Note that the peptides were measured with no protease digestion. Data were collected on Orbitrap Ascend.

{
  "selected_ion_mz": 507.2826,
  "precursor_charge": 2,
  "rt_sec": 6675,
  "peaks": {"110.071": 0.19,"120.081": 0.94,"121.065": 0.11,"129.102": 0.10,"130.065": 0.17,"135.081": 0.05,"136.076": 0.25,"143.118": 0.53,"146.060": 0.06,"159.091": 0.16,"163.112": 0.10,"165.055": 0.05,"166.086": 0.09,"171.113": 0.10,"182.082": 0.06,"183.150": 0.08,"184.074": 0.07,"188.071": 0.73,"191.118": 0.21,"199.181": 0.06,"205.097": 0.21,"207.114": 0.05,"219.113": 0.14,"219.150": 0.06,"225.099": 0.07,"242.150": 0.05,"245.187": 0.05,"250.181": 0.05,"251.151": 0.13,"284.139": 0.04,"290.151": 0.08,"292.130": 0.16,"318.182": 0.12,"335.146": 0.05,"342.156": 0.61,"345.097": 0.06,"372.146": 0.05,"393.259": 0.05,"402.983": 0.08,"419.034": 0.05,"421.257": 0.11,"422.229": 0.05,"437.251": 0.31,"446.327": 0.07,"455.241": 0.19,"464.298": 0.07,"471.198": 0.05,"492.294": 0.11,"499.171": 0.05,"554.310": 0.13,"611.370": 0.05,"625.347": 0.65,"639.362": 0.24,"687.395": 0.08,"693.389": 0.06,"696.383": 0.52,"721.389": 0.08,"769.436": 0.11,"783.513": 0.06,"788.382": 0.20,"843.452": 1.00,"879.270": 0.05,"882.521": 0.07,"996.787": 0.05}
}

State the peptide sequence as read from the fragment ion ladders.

Neutral precursor mass: 1012.551 Da, from m/z 507.2826 at charge 2+.

y ions: C-terminus first, starting mass water plus a proton (19.018):
y1 205.097: +186.079 = W
y2 342.156: +137.059 = H
y3 455.241: +113.085 = L/I
y4 554.310: +99.069 = V
y5 625.347: +71.037 = A
y6 696.383: +71.036 = A
y7 843.452: +147.069 = F
Delta mass, final y ion to intact peptide (MH+): 170.11 = a mass that would fit A + V, or G + L/I

Stepping through the b ions from the N-terminus, beginning from a proton (1.007):
b2 171.113: +170.106 = a mass that would fit A + V, or G + L/I
b3 318.182: +147.069 = F

Sequence with mass gaps: [gap 170.106]FAAVLHW. L stands for leucine or isoleucine, which have the same mass.

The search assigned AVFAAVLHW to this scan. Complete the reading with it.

170.106 Da is AV, whose residues add up to 170.106.
The peptide's calculated mass is 1012.549 Da.

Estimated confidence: 99%
Fragment annotation:
y1	205.10
y2	342.16
y3	455.24
y4	554.31
y5	625.35
y6	696.38
y7	843.45
y7(2+)	422.23
b2	171.11
b3	318.18
a2	143.12
internal FA-CO	191.12
internal FA	219.11
internal AAV	242.15
internal LH	251.15
internal FAA	290.15
internal AVLH	421.26
Imm-H	110.07
Imm-F	120.08
Imm-W	159.09